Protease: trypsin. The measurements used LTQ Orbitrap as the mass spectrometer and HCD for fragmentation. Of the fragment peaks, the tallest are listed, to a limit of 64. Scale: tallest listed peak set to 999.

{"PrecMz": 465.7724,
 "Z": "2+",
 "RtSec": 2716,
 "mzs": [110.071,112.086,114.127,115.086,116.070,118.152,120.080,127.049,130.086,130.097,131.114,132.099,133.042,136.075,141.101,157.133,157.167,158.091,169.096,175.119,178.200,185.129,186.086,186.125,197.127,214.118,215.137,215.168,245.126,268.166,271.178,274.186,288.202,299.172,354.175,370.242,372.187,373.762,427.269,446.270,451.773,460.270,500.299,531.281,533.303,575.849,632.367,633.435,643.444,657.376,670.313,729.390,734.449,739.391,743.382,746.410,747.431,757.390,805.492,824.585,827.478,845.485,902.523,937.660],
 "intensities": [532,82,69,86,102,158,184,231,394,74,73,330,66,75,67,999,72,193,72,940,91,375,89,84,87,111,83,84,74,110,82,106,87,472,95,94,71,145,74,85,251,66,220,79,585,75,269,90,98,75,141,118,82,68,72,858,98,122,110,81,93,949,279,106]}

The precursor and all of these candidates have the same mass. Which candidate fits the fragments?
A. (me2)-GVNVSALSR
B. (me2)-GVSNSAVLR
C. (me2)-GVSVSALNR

A. b and y ions matched in the spectrum: 8 for A, 5 for B and 4 for C.

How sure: 90%
Fragment annotation:
y1: 175.119
y4: 446.270
y5: 533.303
y6: 632.367
y7: 746.410
y8: 845.485
b2: 185.129
b3: 299.172
y1-NH3: 158.091
y2-NH3: 245.126
y7-NH3: 729.390
y8-H2O: 827.478
b8-NH3: 739.391
a2: 157.133
a3: 271.178
int VN-CO: 186.125
int VN: 214.118
int NVSA: 372.187
imm(R-NH3): 112.086